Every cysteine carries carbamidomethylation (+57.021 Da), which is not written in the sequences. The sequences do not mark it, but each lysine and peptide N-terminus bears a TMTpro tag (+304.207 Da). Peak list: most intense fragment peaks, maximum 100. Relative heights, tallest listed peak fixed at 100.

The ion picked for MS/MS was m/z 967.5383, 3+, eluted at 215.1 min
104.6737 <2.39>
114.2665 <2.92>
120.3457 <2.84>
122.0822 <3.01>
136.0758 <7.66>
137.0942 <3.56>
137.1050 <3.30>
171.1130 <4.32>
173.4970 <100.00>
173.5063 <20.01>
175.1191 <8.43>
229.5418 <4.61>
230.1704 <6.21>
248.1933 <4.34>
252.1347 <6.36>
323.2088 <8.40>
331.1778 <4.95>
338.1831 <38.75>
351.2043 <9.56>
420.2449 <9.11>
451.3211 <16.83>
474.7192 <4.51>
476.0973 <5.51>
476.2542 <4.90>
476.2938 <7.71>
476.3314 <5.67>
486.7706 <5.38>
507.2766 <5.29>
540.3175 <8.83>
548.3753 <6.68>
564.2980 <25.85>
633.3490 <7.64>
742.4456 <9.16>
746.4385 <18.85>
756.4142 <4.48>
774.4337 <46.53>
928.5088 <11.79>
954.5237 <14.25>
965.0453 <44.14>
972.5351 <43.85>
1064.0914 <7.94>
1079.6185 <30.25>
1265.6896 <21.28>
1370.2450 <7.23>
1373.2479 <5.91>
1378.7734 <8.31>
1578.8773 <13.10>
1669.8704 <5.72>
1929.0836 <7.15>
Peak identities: 136.0758 [Imm-Y], 171.1130 [int. LG], 175.1191 [y1], 252.1347 [int. PPG], 338.1831 [y2], 351.2043 [int. PPGV], 420.2449 [b1], 507.2766 [b2], 540.3175 [y6 2+], 564.2980 [b3], 633.3490 [y8 2+], 742.4456 [int. PPKD], 746.4385 [y10 2+], 756.4142 [b5-H2O], 774.4337 [b5], 954.5237 [b7-H2O], 965.0453 [y15 2+], 972.5351 [b7], 1064.0914 [y17 2+], 1079.6185 [y6], 1265.6896 [y8], 1378.7734 [y9], 1578.8773 [y11], 1929.0836 [y15]
Proposed peptides:
1) DSGPLPTPPGVSLLGEPPKDYR	very strong, 99%
PTMs: only the fixed ones; Elemental formula: C119[13C]14H212N28[15N]4O39; Calculated mass: 2899.5941 Da; Intensity explained: 61%; Measured neutral mass: 2899.593 Da

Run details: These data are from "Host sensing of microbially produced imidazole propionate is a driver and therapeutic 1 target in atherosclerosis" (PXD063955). Organism of origin: Mus musculus. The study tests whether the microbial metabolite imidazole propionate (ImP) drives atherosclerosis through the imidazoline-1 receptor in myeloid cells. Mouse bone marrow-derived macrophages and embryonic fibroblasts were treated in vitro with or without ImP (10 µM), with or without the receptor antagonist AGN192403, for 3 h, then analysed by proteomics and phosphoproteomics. Enzyme: trypsin. Fragmentation by HCD; spectra measured on Orbitrap Fusion.